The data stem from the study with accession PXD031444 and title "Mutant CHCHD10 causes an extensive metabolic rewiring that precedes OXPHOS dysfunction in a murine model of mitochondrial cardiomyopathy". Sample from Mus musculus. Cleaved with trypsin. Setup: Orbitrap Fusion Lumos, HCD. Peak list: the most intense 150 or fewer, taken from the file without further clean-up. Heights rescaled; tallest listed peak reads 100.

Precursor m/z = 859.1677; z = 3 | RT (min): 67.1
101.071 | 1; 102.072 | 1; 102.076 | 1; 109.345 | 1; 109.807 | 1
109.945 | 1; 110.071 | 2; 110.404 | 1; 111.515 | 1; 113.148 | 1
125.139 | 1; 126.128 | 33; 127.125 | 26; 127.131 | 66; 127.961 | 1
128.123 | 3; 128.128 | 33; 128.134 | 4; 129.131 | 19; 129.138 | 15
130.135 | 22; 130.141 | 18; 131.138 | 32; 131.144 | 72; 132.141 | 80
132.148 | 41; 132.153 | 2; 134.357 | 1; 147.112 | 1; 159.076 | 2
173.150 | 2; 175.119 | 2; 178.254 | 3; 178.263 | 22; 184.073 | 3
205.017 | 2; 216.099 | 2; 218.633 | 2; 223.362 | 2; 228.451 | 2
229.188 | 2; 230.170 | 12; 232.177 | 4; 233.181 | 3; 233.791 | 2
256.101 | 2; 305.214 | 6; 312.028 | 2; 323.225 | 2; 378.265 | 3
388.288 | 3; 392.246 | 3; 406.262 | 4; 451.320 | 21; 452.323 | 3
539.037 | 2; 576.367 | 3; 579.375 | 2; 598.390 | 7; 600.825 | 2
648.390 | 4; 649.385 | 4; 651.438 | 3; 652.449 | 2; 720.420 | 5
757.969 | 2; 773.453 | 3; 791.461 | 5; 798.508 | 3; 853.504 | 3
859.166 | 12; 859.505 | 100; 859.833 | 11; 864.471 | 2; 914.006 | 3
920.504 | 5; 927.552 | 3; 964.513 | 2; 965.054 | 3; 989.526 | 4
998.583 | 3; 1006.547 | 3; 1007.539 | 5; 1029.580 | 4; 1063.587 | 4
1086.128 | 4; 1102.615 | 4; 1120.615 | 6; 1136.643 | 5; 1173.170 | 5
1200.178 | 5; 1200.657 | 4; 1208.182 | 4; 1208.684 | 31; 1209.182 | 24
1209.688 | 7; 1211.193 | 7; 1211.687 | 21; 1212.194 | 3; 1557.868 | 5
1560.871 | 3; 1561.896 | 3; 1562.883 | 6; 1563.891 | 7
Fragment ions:
451.32  y1 +K[TMTpro]
651.44  y3 +SI
406.26  b1 +[TMTpro]-T
648.39  b3 +LE
964.51  b7
1063.59  b8 +V
1200.66  b9 +H
600.83  b9^2+
1006.55  b17^2+
927.55  y15-17^2+
378.27  a1
853.50  parent-17^3+
859.17  parent^3+
110.07  H immonium
305.21  whole tag
126.13  reporter ion
127.13  reporter ion
127.13  reporter ion
128.12  reporter ion
128.13  reporter ion
128.13  reporter ion
129.13  reporter ion
129.14  reporter ion
130.14  reporter ion
130.14  reporter ion
131.14  reporter ion
131.14  reporter ion
132.14  reporter ion
132.15  reporter ion
132.15  reporter ion
452.32  y1 13C
Likeliest peptide: [TMTpro]-TLEGMGAVHALRGEVVSIK[TMTpro]
Estimated confidence: fairly confident, 90%
PTMs: a TMTpro tag on the N-terminus and a TMTpro tag on K19 | Formula: C101[13C]14H197N27[15N]4O32S | Monoisotopic mass: 2574.4813 Da | Error: -0.0 ppm | Bonds covered: 8 of 18 | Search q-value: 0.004 | Protein match: Titin (Ttn, A2ASS6) | Protein positions: 32819-32837 | Observed mass: 2574.481 Da